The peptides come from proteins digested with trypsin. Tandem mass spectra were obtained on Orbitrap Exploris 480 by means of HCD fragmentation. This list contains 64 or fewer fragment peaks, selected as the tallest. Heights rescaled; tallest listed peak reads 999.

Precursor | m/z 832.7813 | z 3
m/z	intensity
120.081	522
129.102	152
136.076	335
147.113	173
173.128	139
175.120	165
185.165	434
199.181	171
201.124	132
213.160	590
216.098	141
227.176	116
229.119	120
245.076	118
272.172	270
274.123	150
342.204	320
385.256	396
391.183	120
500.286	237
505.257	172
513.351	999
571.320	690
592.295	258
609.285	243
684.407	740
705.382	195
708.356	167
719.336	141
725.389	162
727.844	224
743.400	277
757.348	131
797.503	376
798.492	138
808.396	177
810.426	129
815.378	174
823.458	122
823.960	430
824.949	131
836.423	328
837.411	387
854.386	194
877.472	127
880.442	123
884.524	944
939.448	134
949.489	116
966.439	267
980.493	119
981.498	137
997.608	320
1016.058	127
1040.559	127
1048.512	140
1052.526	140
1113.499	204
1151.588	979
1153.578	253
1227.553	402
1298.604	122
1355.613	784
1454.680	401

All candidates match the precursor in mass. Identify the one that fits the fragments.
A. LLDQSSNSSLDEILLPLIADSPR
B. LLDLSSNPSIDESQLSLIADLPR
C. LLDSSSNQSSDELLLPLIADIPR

Answer: B
Matches among the b and y ions: 4 for A, 14 for B and 9 for C.

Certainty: 99%
Assigned peaks:
y1: 175.120
a2: 199.181
b2: 227.176
y2: 272.172
b3: 342.204
y3: 385.256
y4: 500.286
y5: 571.320
y6: 684.407
b7-18: 725.389
b7: 743.400
y7: 797.503
y16^2: 877.472
y8: 884.524
y9: 997.608
b10: 1040.559